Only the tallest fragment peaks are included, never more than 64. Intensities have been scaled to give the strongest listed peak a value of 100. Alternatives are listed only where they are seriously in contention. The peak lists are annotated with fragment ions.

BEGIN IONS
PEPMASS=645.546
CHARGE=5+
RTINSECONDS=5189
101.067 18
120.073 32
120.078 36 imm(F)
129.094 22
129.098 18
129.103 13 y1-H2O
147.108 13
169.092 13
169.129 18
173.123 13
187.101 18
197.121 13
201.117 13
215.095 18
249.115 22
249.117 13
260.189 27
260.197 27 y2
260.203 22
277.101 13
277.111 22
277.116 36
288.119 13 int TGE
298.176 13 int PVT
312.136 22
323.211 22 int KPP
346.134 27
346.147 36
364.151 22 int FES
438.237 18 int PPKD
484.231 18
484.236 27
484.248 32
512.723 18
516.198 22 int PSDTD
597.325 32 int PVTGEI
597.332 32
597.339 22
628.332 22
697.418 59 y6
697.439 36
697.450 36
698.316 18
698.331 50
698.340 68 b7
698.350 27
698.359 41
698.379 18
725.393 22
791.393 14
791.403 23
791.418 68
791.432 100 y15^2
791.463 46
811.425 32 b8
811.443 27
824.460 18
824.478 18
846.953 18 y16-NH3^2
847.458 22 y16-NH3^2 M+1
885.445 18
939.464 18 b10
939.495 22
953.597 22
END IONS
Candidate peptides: {"VDPVTGEIAGVFESIQPSDTDLGAKPPKDIK": 0.60}

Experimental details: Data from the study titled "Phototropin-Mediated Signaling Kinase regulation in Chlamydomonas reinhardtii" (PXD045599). The sample is from Chlamydomonas reinhardtii. Protease used: trypsin. Run on TripleTOF 5600.